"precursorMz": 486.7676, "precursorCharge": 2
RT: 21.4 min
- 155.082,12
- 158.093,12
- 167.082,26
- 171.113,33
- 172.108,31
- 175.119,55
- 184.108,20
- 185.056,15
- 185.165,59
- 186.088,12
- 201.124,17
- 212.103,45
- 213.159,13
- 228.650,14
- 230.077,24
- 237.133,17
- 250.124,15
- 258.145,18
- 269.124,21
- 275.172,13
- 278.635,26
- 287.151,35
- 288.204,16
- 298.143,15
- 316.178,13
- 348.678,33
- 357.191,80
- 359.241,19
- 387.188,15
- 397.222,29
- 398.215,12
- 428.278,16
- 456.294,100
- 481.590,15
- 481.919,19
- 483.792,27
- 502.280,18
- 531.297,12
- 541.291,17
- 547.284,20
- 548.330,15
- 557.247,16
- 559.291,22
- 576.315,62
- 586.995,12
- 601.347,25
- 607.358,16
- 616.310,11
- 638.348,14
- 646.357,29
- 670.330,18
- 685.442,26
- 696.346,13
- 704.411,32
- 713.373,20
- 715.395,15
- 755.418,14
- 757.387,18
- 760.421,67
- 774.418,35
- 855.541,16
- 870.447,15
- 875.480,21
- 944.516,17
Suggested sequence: PNGPPIHVAA
Probability: 99%
PTMs: none; Chemical formula: C44H69N13O12; Monoisotopic mass: 971.5189 Da; Precursor mass error: +1.8 ppm; Matched intensity: 27%; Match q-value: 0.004; Precursor neutral mass: 971.521 Da; Order not shown by the fragments: P5-I6, V8-A10
Matched peaks: a(2) at 184.108, b(2) at 212.103, b(3) at 269.124, b(7)-NH3²⁺ at 348.678, b(7)²⁺ at 357.191, y(4) at 397.222, b(8)-NH3²⁺ at 398.215, b(6)-NH3 at 559.291, b(6) at 576.315, y(6) at 607.358, b(7)-NH3 at 696.346, y(7) at 704.411, b(7) at 713.373, y(9) at 875.480

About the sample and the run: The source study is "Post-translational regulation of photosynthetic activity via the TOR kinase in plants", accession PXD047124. Biological source: Nicotiana benthamiana. The sample: material: leaf; treatment: AZD-8055 (TOR inhibitor); dose: 10 µM. Peptides were generated by digestion with trypsin. Mass spectrometer: Q Exactive. Fragmentation method: HCD.